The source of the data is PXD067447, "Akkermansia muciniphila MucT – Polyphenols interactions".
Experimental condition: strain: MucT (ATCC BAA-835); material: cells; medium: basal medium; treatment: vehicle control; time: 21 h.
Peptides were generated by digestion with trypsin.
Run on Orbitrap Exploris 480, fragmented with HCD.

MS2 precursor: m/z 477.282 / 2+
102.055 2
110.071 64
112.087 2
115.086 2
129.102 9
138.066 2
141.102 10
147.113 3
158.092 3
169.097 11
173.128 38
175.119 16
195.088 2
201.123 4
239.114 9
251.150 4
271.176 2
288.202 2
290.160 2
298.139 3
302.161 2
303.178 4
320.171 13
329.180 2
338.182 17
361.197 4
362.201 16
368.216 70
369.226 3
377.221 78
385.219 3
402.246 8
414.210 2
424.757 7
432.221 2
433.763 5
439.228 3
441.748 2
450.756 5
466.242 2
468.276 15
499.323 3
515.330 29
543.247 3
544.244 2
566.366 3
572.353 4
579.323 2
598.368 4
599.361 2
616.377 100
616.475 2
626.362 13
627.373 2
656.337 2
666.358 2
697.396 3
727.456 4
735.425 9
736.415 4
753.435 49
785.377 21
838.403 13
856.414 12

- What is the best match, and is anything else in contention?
  - SLHTLNIR, 0.99

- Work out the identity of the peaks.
  175.119,y1
288.202,y2
402.246,y3
515.330,y4
616.377,y5
753.435,y6
377.221,y6²⁺
433.763,y7²⁺
201.123,b2
338.182,b3
439.228,b4
666.358,b6
158.092,y1-NH3
271.176,y2-NH3
385.219,y3-NH3
598.368,y5-H2O
735.425,y6-H2O
736.415,y6-NH3
368.216,y6-H2O²⁺
424.757,y7-H2O²⁺
320.171,b3-H2O
173.128,a2
468.276,precursor-H2O²⁺
239.114,HT internal
251.150,LH internal
329.180,TLN internal
466.242,HTLN internal
110.071,imm. H
112.087,imm. R-NH3

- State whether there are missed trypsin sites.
  None.

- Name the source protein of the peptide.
  3-dehydroquinate synthase (Amuc_0671, B2UPX3), residues 2 to 9.